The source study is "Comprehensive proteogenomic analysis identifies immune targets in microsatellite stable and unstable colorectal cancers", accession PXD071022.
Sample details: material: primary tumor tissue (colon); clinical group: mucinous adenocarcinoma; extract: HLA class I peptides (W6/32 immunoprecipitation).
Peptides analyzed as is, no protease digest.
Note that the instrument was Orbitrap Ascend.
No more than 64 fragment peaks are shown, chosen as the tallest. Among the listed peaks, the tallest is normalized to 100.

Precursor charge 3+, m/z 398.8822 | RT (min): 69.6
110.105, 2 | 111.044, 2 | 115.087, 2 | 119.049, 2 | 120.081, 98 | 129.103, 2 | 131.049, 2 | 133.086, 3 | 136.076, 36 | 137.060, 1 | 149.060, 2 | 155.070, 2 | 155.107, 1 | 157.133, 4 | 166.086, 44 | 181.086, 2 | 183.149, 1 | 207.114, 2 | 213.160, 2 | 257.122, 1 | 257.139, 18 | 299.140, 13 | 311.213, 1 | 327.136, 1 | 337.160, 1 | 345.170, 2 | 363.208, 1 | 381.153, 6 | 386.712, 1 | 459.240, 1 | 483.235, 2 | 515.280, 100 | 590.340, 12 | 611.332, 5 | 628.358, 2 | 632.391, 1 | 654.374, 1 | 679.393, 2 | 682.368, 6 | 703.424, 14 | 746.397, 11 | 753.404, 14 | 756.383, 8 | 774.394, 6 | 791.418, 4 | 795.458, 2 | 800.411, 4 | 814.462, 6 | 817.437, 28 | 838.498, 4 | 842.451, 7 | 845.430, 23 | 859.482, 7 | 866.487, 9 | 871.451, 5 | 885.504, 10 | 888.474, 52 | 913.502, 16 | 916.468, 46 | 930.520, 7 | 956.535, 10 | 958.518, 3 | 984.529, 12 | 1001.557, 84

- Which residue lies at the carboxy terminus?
  Phenylalanine (F)

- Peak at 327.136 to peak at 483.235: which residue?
  Gap of 156.099 observed, consistent with residue mass 156.101 for arginine (R).

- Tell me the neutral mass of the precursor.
  1193.625 Da = 3 × (m/z − 1.00728).

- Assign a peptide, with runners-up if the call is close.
  YYRKYAAIF
Match confidence: high, 99%

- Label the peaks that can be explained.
  515.280 b8^2, 120.081 immonium F, 888.474 a7, 916.468 b7, 166.086 y1, 136.076 immonium Y, 817.437 a6, 845.430 b6, 299.140 a2, 746.397 a5, 756.383 b5-H2O, 774.394 b5, 611.332 b4, 483.235 b3, 327.136 b2